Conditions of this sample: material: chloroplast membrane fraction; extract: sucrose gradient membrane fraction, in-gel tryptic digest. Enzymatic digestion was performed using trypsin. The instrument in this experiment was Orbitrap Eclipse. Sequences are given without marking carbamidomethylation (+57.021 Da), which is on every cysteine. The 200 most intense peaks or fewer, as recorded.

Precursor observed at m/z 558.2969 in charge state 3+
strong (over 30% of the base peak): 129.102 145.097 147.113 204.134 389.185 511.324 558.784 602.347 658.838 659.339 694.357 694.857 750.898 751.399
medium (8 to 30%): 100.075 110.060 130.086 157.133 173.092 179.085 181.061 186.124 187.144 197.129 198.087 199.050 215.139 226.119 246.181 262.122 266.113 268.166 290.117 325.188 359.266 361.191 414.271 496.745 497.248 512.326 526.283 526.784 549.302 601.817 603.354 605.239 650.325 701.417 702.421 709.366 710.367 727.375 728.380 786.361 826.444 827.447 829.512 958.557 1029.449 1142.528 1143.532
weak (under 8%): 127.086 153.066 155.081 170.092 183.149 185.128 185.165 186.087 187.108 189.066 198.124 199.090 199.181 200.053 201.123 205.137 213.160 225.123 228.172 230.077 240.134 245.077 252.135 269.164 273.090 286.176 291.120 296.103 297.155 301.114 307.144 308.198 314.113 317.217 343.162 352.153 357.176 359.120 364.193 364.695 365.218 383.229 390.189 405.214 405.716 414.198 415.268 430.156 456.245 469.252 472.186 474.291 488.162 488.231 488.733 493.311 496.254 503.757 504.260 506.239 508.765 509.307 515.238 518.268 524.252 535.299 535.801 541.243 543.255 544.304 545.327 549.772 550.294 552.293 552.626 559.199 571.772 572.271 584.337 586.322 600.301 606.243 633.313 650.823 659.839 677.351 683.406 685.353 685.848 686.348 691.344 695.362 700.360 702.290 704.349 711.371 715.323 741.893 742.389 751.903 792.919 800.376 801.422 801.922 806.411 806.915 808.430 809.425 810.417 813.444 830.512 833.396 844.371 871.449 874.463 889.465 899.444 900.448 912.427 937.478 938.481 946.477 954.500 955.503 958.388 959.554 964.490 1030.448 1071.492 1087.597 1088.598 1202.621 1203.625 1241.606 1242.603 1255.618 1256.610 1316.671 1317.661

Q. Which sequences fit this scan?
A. ATLANDEEKVGADIVK
Probability: 99%

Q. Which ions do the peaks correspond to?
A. 694.357: y13^2, 694.857: y13^2 iso1, 750.898: y14^2, 751.399: y14^2 iso1, 602.347: y6, 658.838: y12^2, 129.102: y1-18, 659.339: y12^2 iso1, 147.113: y1, 145.097: a2, 701.417: y7, 187.144: int(TL-28), 268.166: b3-18, 173.092: b2, 130.086: y1-17, 246.181: y2, 829.512: y8, 359.266: y3, 601.817: y11^2, 958.557: y9, 603.354: y6 iso1, 215.139: int(TL), 157.133: int(LA-28), 702.421: y7 iso1, 197.129: int(TL-18), 650.325: y12-17^2, 801.922: y15^2 iso1, 1087.597: y10, 801.422: y15^2, 695.362: y13^2 iso2, 830.512: y8 iso1, 155.081: b2-18, 185.128: int(LA), 1202.621: y11, 685.848: y13-17^2, 1088.598: y10 iso1, 301.114: int(AND), 185.165: int(IV-28), 474.291: y4, 742.389: y14-17^2, 535.299: y10-18^2, 584.337: y6-18, 552.293: parent-18^3, 686.348: y13-17^2 iso1, 751.903: y14^2 iso2, 430.156: int(ANDE), 683.406: y7-18, 715.323: b7, 230.077: int(ND), 650.823: y12-17^2 iso1, 545.327: y5, 544.304: y10^2, 228.172: y2-18, 359.120: int(NDE), 1203.625: y11 iso1, 488.162: int(NDEE), 213.160: int(IV), 844.371: b8, 552.626: parent-18^3 iso1, 959.554: y9 iso1, 535.801: y10-18^2 iso1, 286.176: b3, 357.176: int(GADI), 1316.671: y12, 685.353: y13-18^2, 659.839: y12^2 iso2, 186.087: int(AN), 741.893: y14-18^2, 343.162: int(VGAD), 414.198: int(LAND), 245.077: int(DE), 600.301: b12^2

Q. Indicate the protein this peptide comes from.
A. RuBisCO large subunit-binding protein subunit beta, chloroplastic (KIW84_060500, A0A9D4W1M3, Pisum sativum), residues 477 to 492.